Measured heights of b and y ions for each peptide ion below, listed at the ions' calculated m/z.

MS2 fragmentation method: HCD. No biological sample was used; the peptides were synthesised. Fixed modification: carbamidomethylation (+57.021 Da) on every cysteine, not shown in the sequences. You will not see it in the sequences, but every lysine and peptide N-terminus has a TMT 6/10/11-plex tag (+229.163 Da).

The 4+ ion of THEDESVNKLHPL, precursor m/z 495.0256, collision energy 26
229.15 <100> (y2)
234.64 <12> (b2^2)
299.16 <15> (b3^2)
331.22 <2> (b1)
356.68 <23> (b4^2)
366.21 <5> (y3)
418.78 <1> (y5^2)
421.20 <14> (b5^2)
464.71 <12> (b6^2)
468.28 <21> (b2)
475.80 <7> (y6^2)
500.27 <70> (b9^3)
503.94 <1> (y11^3)
514.25 <2> (b7^2)
525.34 <5> (y7^2)
537.96 <23> (b10^3)
568.85 <10> (y8^2)
571.27 <6> (b8^2)
583.65 <53> (b11^3)
597.32 <1> (b3)
633.37 <10> (y9^2)
690.89 <13> (y10^2)
712.35 <2> (b4)
749.90 <8> (b9^2)
755.41 <7> (y11^2)
806.44 <34> (b10^2)
841.39 <2> (b5)

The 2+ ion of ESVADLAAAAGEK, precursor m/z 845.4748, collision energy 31
359.21 <36> (b1)
376.28 <45> (y1)
446.24 <27> (b2)
505.32 <9> (y2)
545.31 <35> (b3)
562.34 <42> (y3)
616.35 <26> (b4)
633.38 <40> (y4)
704.41 <35> (y5)
731.38 <100> (b5)
775.45 <39> (y6)
844.46 <34> (b6)
846.49 <54> (y7)
915.50 <31> (b7)
959.57 <46> (y8)
986.54 <23> (b8)
1057.57 <15> (b9)
1074.60 <14> (y9)
1128.61 <9> (b10)
1145.64 <16> (y10)
1185.63 <3> (b11)
1244.70 <3> (y11)
1314.67 <5> (b12)
1331.74 <6> (y12)

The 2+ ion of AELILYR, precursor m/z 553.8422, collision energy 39
175.12 <84> (y1)
301.21 <14> (b1)
338.18 <8> (y2)
430.25 <41> (b2)
451.27 <8> (y3)
543.33 <95> (b3)
564.35 <8> (y4)
656.42 <100> (b4)
677.43 <22> (y5)
769.50 <46> (b5)
806.48 <14> (y6)

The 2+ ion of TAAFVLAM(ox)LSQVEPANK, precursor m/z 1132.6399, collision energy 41
331.22 <32> (b1)
376.28 <33> (y1)
402.26 <53> (b2)
473.29 <91> (b3)
490.32 <27> (y2)
561.36 <7> (y3)
620.36 <100> (b4)
658.41 <94> (y4)
719.43 <66> (b5)
787.45 <13> (y5)
832.51 <33> (b6)
886.52 <5> (y6)
903.55 <24> (b7)
1014.58 <2> (y7)
1050.59 <2> (b8)
1101.61 <3> (y8)
1214.69 <1> (y9)

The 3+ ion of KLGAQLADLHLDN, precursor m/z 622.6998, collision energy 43
133.06 <3> (y1)
248.09 <2> (y2)
294.22 <3> (b1^2)
350.76 <3> (b2^2)
379.27 <5> (b3^2)
414.79 <8> (b4^2)
478.82 <37> (b5^2)
498.23 <2> (y4)
535.36 <17> (b6^2)
570.88 <11> (b7^2)
587.43 <3> (b1)
628.39 <100> (b8^2)
684.93 <4> (b9^2)
828.57 <1> (b4)
956.63 <2> (b5)
1255.78 <3> (b8)

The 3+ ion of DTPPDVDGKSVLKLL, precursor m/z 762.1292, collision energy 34
345.20 <35> (b1)
446.24 <35> (b2)
602.44 <8> (y3)
658.46 <100> (y8^2)
692.38 <7> (b9^2)
715.53 <6> (y4)
715.97 <4> (y9^2)
735.90 <3> (b10^2)
755.38 <31> (b5)
765.51 <43> (y10^2)
785.43 <10> (b11^2)
823.02 <4> (y11^2)
841.97 <7> (b12^2)
871.55 <11> (y12^2)
901.63 <8> (y6)
920.07 <37> (y13^2)
969.47 <31> (b7)
970.60 <13> (y14^2)

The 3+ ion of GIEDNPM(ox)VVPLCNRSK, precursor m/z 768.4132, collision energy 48
287.19 <62> (b1)
310.21 <1> (y3^2)
367.23 <3> (y4^2)
376.28 <21> (y1)
400.28 <42> (b2)
447.24 <1> (y5^2)
463.31 <25> (y2)
503.79 <1> (y6^2)
529.32 <33> (b3)
552.31 <10> (y7^2)
601.85 <2> (y8^2)
619.41 <2> (y3)
644.35 <100> (b4)
733.45 <3> (y4)
758.39 <88> (b5)
855.44 <9> (b6)
893.48 <4> (y5)
1006.57 <2> (y6)
1103.62 <17> (y7)
1202.69 <3> (y8)

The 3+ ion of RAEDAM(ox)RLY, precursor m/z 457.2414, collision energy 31
182.08 <26> (y1)
193.64 <8> (b1^2)
293.68 <22> (b3^2)
295.17 <8> (y2)
351.19 <100> (b4^2)
386.71 <12> (b5^2)
451.27 <15> (y3)
460.23 <6> (b6^2)
598.30 <8> (y4)
669.34 <12> (y5)
784.37 <5> (y6)

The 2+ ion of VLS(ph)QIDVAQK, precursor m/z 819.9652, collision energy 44
329.24 <100> (b1)
376.28 <51> (y1)
442.32 <32> (b2)
504.33 <28> (y2)
575.37 <34> (y3)
674.44 <26> (y4)
789.47 <12> (y5)
902.55 <4> (y6)

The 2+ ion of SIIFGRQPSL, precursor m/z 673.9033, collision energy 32
219.13 <20> (y2)
316.19 <92> (y3)
317.20 <61> (b1)
430.29 <75> (b2)
444.25 <11> (y4)
452.28 <100> (b6^2)
516.31 <100> (b7^2)
543.37 <83> (b3)
564.84 <12> (b8^2)
600.35 <6> (y5)
608.36 <55> (b9^2)
657.37 <35> (y6)
690.44 <46> (b4)
747.46 <16> (b5)
804.44 <48> (y7)
903.56 <20> (b6)
917.52 <58> (y8)
1030.60 <34> (y9)
1031.62 <25> (b7)

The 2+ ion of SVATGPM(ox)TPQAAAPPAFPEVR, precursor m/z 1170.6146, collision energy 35
175.12 <15> (y1)
274.19 <26> (y2)
317.20 <32> (b1)
416.27 <43> (b2)
487.31 <51> (b3)
500.28 <27> (y4)
588.36 <43> (b4)
645.38 <35> (b5)
647.35 <10> (y5)
675.86 <1> (y13^2)
718.39 <3> (y6)
742.43 <4> (b6)
815.44 <13> (y7)
889.47 <6> (b7)
912.49 <100> (y8)
983.53 <25> (y9)
990.51 <13> (b8)
1054.57 <18> (y10)
1125.61 <15> (y11)
1215.62 <3> (b10)
1253.66 <4> (y12)
1286.66 <5> (b11)
1350.72 <88> (y13)
1357.70 <7> (b12)
1428.74 <11> (b13)
1451.76 <12> (y14)
1695.85 <3> (y16)
1752.87 <4> (y17)
1853.92 <2> (y18)
1924.96 <1> (y19)